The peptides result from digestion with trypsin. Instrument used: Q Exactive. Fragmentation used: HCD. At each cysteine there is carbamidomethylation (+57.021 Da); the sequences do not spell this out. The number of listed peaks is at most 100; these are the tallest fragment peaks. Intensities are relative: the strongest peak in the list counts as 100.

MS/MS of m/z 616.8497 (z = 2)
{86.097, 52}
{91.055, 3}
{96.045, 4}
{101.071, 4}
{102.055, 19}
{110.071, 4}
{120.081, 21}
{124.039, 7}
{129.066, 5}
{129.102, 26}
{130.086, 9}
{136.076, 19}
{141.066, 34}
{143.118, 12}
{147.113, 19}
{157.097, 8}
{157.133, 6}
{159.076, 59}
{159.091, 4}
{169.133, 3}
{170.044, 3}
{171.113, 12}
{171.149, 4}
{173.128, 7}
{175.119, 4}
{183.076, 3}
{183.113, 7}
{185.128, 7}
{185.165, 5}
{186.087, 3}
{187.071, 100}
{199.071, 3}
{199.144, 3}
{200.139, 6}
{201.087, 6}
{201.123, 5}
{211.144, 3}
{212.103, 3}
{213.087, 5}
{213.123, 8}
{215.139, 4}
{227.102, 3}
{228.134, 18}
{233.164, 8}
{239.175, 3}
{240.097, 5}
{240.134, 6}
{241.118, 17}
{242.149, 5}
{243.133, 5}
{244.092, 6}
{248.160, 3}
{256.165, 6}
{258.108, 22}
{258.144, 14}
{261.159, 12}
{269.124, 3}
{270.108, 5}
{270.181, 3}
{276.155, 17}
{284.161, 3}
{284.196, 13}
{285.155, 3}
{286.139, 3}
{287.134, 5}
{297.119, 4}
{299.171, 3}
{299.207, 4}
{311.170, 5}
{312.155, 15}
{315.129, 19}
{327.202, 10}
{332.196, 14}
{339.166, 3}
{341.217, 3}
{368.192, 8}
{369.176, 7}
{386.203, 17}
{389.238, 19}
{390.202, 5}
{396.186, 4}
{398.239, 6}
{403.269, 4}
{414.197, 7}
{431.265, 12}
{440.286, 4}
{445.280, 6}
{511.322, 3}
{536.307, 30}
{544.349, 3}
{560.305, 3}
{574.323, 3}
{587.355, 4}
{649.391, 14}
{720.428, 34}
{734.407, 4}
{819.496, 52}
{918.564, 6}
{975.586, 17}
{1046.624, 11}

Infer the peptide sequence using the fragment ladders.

In neutral form, the 2+ precursor at m/z 616.8497 has a mass of 1231.685 Da.

Start at 19.018 (water plus a proton) and follow the y series from the C-terminus:
y1 147.113: +128.095 = K
y2 276.155: +129.042 = E
y3 389.238: +113.083 = L/I
y4 536.307: +147.069 = F
y5 649.391: +113.084 = L/I
y6 720.428: +71.037 = A
y7 819.496: +99.068 = V
y8 918.564: +99.068 = V
y9 975.586: +57.022 = G
y10 1046.624: +71.038 = A
Remaining mass between the last y ion and MH+: 186.07 = a gap that fits W, or A + D, or E + G (order open)

The b ladder begins at 1.007 (a proton) and is read from the N-terminus:
b 187.071: +186.064 = a gap that fits W, or A + D, or E + G (order open)
b 258.108: +71.037 = A
b 315.129: +57.021 = G
b 414.197: +99.068 = V

Result: <186.064>AGVVALFLEK, incomplete where a mass is shown. I and L are not distinguished.

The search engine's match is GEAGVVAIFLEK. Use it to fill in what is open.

186.064 = GE (calculated 186.064)
Total: 1231.681 Da calculated, 1231.685 Da from the precursor.

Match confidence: 0.99
Ions assigned:
y1: 147.11
y2: 276.16
y3: 389.24
y4: 536.31
y5: 649.39
y6: 720.43
y7: 819.50
y8: 918.56
y9: 975.59
y10: 1046.62
b2: 187.07
b3: 258.11
b4: 315.13
b5: 414.20
y1-H2O: 129.10
y1-NH3: 130.09
y2-H2O: 258.14
b3-H2O: 240.10
b4-H2O: 297.12
b5-H2O: 396.19
a2: 159.08
a4: 287.13
a5: 386.20
int. AG-CO: 101.07
int. AG: 129.07
int. VA-CO: 143.12
int. GV: 157.10
int. AI-CO: 157.13
int. VA: 171.11
int. VV-CO: 171.15
int. EA-H2O: 183.08
int. AI: 185.13
int. VV: 199.14
int. EA: 201.09
int. LE-CO: 215.14
int. AGV: 228.13
int. IF-CO: 233.16
int. LE: 243.13
int. GVV: 256.17
int. IF: 261.16
int. VVA: 270.18
int. VAI: 284.20
int. AGVV: 327.20
int. AIF: 332.20
int. FLE: 390.20
int. VAIF: 431.27
int. AIFL: 445.28
immonium L/I: 86.10
immonium E: 102.06
immonium F: 120.08